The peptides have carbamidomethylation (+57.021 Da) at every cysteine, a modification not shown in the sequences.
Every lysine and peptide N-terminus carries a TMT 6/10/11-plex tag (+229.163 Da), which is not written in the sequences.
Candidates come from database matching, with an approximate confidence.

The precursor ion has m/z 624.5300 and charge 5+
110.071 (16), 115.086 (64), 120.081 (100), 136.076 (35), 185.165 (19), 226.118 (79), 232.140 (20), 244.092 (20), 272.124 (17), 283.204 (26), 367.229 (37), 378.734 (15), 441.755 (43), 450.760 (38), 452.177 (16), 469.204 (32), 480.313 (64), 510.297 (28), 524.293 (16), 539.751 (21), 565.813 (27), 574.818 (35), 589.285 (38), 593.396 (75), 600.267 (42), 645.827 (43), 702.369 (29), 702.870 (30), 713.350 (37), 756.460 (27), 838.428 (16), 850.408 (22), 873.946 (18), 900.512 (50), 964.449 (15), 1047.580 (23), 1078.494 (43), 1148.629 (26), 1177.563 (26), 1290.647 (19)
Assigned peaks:
110.071 → immonium H
120.081 → immonium F
136.076 → immonium Y
226.118 → internal PQ
232.140 → y2
244.092 → internal AGD
272.124 → internal GDV
367.229 → b1
378.734 → b4++
441.755 → b6-H2O++
450.760 → b6++
469.204 → internal PQAGD
480.313 → b2
524.293 → b7++
539.751 → y9++
565.813 → b8-H2O++
574.818 → b8++
589.285 → y10++
593.396 → b3
600.267 → y5
645.827 → y11++
702.369 → y12++
702.870 → y12++ M+1
713.350 → y6
756.460 → b4
850.408 → y7
900.512 → b6
964.449 → y8
1047.580 → b7
1078.494 → y9
1148.629 → b8
1177.563 → y10
1290.647 → y11
Candidate: HLIYSGFTPQAGDVILVNNHLCAHGR (prob. 0.99)
Monoisotopic mass: 3117.6133 Da | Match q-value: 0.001 | Measured neutral mass: 3117.614 Da

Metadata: The origin of the sample is Chryseobacterium sp. P567. Experimental condition: strain: WX1; material: cells; time: 24 h; medium: doxycycline degradation medium. The protein sample was treated with trypsin for digestion. These are HCD spectra acquired on Orbitrap Exploris 480.